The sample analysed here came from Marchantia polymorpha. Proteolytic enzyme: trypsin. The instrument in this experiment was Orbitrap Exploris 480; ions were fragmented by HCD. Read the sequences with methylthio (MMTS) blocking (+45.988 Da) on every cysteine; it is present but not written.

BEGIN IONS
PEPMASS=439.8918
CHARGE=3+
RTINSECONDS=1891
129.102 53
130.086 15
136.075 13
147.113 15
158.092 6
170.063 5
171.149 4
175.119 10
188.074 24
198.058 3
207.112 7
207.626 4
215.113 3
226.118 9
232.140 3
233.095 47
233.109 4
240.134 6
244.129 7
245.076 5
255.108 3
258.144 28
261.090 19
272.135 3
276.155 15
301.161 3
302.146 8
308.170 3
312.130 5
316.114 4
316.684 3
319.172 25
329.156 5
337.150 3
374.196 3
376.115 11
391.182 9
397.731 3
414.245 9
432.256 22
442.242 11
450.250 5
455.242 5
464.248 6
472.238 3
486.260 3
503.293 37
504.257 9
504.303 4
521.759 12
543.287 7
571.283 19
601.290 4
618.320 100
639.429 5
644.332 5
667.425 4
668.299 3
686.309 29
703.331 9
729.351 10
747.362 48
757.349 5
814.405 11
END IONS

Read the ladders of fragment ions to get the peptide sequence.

In neutral form, the 3+ precursor at m/z 439.8918 has a mass of 1316.654 Da.

y series, read from the C-terminus, beginning at water plus a proton (19.018):
y1 147.113: +128.095 = K
y2 276.155: +129.042 = E
y3 391.182: +115.027 = D
The last y ion falls 926.48 short of MH+, which corresponds to a gap of unknown composition

b fragments, read from the N-terminus, starting with one proton (1.007):
b2 272.135: +271.128 = a gap that fits D + R (order open)
b3 329.156: +57.021 = G
b4 442.242: +113.086 = L/I
b5 571.283: +129.041 = E
b6 686.309: +115.026 = D
b7 814.405: +128.096 = K

From b 814.405, y 391.182 and the neutral mass: 113.08 = L/I

The steps fix [gap 271.128]GLEDKLDEK, where a mass stands for residues that they leave open. Mass does not tell L from I, so L stands for either.

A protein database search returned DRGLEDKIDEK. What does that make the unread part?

DR accounts for the 271.128 gap (calc. 271.128).
Whole peptide: calculated 1316.657 Da, measured 1316.654.

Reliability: very strong, 99%
Fragment matches: y_1 (147.113) | y_2 (276.155) | y_3 (391.182) | y_5++ (316.684) | y_6++ (374.196) | b_2 (272.135) | b_3 (329.156) | b_4 (442.242) | b_5 (571.283) | b_6 (686.309) | b_7 (814.405) | b_8++ (464.248) | b_9++ (521.759) | y_1-H2O (129.102) | y_1-NH3 (130.086) | y_2-H2O (258.144) | y_4-H2O (486.260) | y_5-NH3++ (308.170) | b_2-NH3 (255.108) | b_3-NH3 (312.130) | b_6-H2O (668.299) | b_8-H2O++ (455.242) | a_3 (301.161) | a_4 (414.245) | a_5 (543.287) | internal DKID (472.238)